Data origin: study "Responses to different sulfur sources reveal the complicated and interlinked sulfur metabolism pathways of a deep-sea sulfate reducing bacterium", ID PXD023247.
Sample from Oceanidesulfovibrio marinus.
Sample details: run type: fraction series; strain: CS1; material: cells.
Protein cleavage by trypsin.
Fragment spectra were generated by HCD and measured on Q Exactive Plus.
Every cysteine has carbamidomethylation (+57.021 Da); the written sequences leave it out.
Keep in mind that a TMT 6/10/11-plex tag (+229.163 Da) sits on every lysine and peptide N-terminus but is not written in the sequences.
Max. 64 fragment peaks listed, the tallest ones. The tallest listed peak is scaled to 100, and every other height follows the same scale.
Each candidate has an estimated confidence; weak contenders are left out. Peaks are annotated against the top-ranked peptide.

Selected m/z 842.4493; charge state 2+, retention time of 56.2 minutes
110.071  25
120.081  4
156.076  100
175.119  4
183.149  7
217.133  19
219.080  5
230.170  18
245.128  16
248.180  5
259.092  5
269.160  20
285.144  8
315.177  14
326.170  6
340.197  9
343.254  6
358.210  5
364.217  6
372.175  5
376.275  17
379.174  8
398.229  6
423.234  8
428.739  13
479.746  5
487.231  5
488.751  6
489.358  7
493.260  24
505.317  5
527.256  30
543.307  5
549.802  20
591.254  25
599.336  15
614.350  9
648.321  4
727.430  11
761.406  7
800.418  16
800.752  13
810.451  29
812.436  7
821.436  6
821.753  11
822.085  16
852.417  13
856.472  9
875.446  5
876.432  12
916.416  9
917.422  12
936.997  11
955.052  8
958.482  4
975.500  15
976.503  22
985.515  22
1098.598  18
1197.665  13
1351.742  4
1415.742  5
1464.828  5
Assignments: y1 +H (156.076) | y2 +L (269.160) | y3 +A (340.197) | y4 +M(ox) (487.231) | b4 (543.307) | b5 +A (614.350) | b6 +L (727.430) | b7 +E (856.472) | b8 +E (985.515) | b9 +L (1098.598) | b10 +V (1197.665) | b12 +M(ox)A (1415.742) | y4-64 (423.234) | b12-64 (1351.742) | b13-64 (1464.828) | prec-64^2+ (810.451) | internal LEE (372.175) | immonium H (110.071) | tag ion (230.170)
Rank 1: AGNAALEELVM(ox)ALH
How sure: 99%
Next best: none found
PTMs: oxidation on M11
Chemical formula: C70[13C]4H123N18[15N]O23S
Monoisotopic mass: 1682.8864 Da
Matched intensity: 40%
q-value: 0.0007
Source protein: 2-isopropylmalate synthase (leuA, A0A6P1ZK87)
Location: 236-249